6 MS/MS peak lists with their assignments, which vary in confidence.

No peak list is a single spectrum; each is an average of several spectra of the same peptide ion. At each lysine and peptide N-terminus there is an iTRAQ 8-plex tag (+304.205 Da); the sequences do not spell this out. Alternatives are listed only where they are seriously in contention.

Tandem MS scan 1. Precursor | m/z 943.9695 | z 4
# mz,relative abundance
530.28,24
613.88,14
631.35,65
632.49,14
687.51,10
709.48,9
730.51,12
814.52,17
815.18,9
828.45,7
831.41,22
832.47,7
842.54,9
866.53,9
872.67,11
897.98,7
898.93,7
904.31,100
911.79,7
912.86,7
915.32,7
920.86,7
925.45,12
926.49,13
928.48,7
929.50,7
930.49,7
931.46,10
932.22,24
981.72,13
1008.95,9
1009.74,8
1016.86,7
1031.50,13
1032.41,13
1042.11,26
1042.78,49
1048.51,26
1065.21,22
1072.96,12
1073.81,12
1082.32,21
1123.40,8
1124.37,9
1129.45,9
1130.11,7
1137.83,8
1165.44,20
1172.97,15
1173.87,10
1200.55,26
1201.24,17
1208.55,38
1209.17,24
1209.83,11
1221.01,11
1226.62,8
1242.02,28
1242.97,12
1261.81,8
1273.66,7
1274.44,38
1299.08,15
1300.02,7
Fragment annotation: 631.35 y5, 1208.55 b19 2+, 1274.44 b20 2+, 530.28 y4, 831.41 y7, 1172.97 b18 2+, 613.88 y11 2+, 632.49 y5 isotope, 1072.96 b16 2+, 730.51 y6, 815.18 y15 2+, 1129.45 y10, 1137.83 b17 2+, 1226.62 y11, 1123.40 y20 2+, 832.47 y7 isotope, 930.49 y8, 1016.86 b15 2+
Interpretation: LINEPVEGEENVM[+15.9949]EQLEAAMPQAVTVTPEER - likely, 65% / LINEPVEGEENVMEQLEAAM[+15.9949]PQAVTVTPEER - long shot, 25%

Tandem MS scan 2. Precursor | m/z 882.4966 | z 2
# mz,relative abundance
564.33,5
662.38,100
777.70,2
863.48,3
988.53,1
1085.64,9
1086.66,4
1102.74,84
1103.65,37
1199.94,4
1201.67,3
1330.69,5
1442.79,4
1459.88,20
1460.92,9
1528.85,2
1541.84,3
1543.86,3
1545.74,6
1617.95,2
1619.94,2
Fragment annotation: 662.38 b4, 1102.74 y7, 1103.65 y7 isotope, 1085.64 y7-NH3, 564.33 y2, 1086.66 y7-NH3 isotope, 1199.94 y8-H2O, 777.70 y4, 988.53 y6-NH3
Interpretation: GNADPNNNVLK - very likely, 90%
Molecular formula: C61[13C]14H126N22[15N]2O24; Bond coverage: 3 of 10

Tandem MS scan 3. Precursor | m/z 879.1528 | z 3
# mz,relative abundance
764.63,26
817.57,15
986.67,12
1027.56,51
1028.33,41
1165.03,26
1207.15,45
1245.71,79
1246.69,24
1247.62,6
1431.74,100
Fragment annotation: 1431.74 b10, 1245.71 b9, 1027.56 b16-H2O 2+ or b7-H2O, 764.63 y4, 1246.69 b9 isotope, 817.57 b5
Interpretation: LQAAELDAEWPDVESLIK - toss-up, 60%

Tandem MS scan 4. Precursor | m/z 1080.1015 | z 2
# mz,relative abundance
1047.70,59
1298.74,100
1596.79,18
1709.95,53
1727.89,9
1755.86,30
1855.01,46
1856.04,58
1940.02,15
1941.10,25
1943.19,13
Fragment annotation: 1298.74 b9, 1755.86 y13
Interpretation: VVNFSFDGQPAELK - toss-up, 60%

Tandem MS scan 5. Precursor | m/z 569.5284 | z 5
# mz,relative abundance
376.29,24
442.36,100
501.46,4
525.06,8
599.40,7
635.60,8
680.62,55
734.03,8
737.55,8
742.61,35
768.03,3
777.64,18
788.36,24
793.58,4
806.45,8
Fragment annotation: 442.36 y2 2+, 680.62 y13 3+ or b11-H2O 2+, 742.61 y15 3+, 376.29 b1, 788.36 b5-NH3, 777.64 y8 2+, 734.03 y7 2+, 793.58 b13-H2O 2+
Interpretation: AENEGLSDGLSLIEEVKK - very likely, 90%
Molecular formula: C103[13C]21H211N30[15N]3O41; Bond coverage: 5 of 17

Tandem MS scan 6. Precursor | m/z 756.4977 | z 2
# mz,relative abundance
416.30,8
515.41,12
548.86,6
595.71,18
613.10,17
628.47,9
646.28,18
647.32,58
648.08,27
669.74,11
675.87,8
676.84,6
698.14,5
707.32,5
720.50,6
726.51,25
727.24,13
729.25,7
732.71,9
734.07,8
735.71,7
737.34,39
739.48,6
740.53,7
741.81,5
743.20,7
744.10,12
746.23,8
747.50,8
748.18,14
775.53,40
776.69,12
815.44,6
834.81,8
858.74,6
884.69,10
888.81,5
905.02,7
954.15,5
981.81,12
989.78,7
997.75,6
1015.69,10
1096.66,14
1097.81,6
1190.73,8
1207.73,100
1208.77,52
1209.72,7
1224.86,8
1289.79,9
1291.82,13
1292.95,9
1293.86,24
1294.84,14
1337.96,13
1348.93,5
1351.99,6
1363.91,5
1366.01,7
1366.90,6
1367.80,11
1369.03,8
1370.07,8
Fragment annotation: 1207.73 b5-NH3, 1208.77 b5-NH3 isotope, 775.53 y6, 613.10 b5 2+, 1096.66 b4, 1337.96 b6, 776.69 y6 isotope, 515.41 y4, 669.74 b6 2+, 884.69 b2, 628.47 y5, 747.50 p-H2O 2+, 416.30 y3, 1224.86 b5, 1097.81 b4 isotope, 997.75 b3
Interpretation: KFLVQLR - near certain, 98%
Molecular formula: C57[13C]14H122N18[15N]2O15; Bond coverage: 6 of 6

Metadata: The specimen is from Arabidopsis thaliana. Precursor fragmentation: CID. Fragment m/z values are accurate only to about 0.5.